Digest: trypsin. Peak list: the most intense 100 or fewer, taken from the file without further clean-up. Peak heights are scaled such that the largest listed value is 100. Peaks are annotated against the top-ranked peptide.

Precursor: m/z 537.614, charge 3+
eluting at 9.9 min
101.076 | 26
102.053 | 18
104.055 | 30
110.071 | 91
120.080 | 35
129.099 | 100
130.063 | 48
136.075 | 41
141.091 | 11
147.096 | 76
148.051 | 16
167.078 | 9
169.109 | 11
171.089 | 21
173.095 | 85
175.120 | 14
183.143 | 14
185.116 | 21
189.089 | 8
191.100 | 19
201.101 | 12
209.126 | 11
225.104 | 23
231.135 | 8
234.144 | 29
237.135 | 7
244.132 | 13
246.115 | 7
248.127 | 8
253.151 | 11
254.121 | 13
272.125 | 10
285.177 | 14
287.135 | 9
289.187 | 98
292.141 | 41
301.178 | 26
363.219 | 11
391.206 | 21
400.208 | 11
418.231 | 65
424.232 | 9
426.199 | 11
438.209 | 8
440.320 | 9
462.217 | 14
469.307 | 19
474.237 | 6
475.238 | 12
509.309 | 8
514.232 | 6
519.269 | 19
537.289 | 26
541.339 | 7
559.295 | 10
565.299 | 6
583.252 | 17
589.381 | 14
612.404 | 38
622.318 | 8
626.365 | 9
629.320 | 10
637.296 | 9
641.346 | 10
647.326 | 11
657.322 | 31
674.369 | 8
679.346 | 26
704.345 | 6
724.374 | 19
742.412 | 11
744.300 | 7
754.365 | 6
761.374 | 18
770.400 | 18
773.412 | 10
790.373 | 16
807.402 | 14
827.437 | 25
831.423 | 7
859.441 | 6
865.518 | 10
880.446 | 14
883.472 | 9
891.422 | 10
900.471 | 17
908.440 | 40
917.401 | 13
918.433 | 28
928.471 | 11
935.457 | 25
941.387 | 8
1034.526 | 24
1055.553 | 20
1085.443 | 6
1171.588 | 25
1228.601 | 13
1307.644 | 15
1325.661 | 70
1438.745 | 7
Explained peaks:
y2+ +SK 234.144
y4+ +PS 418.231
y5+ +F 565.299
y6+ +G 622.318
y7+ +G 679.346
y8+ +Q 807.402
y9+ +Q 935.457
y10+ +V 1034.526
y11+ +H 1171.588
y12+ +G 1228.601
y13+ +P 1325.661
y14+ +I 1438.745
b2+ +TA 173.095
y8-NH3+ 790.373
y9-NH3+ 918.433
y13-H2O+ 1307.644
b6-H2O+ 559.295
internal-PSS 272.125
internal-PGH 292.141
internal-PGHVQ 519.269
internal-PGHVQQ 647.326
immonium H 110.071
immonium F 120.080
Proposed sequence: TAIPGHVQQGGFPSSK
Confidence: 0.99
Mods: none
Calculated mass: 1609.8213 Da
Bonds covered: 12 of 15
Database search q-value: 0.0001
Observed mass: 1609.820 Da
Order taken from the database: T1-A2, P13-S14, S15-K16